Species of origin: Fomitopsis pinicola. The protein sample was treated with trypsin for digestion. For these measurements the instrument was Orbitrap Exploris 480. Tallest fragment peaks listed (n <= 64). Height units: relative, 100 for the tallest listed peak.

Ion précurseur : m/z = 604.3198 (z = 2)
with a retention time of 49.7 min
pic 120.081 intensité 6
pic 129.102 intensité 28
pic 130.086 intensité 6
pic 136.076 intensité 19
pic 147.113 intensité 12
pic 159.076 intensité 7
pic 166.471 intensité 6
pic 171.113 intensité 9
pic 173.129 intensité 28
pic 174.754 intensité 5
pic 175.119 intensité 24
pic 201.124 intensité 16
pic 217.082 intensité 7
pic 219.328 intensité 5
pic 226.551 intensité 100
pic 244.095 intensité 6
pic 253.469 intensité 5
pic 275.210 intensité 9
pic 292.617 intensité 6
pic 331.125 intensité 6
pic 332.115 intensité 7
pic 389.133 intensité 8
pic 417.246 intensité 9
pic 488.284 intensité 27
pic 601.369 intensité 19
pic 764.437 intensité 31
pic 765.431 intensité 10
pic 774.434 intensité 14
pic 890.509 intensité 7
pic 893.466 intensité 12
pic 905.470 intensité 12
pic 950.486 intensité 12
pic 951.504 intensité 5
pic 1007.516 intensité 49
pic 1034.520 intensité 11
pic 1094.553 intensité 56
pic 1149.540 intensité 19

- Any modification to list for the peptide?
  No modification to report.

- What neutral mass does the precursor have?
  Evaluating 2 × (m/z − 1.00728) gives 1206.625 Da.

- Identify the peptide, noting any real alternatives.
  - LSGGEYIALER | 99%

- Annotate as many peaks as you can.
  136.076 -> Imm-Y; 173.129 -> a2; 175.119 -> y1; 201.124 -> b2; 244.095 -> internal GGE; 331.125 -> internal SGGE; 417.246 -> y3; 488.284 -> y4; 601.369 -> y5; 764.437 -> y6; 893.466 -> y7; 950.486 -> y8; 1007.516 -> y9; 1094.553 -> y10

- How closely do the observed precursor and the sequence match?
  +0.5 ppm, based on a calculated m/z of 604.3195.

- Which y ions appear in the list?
  y1, y3, y4, y5, y6, y7, y8, y9 and y10.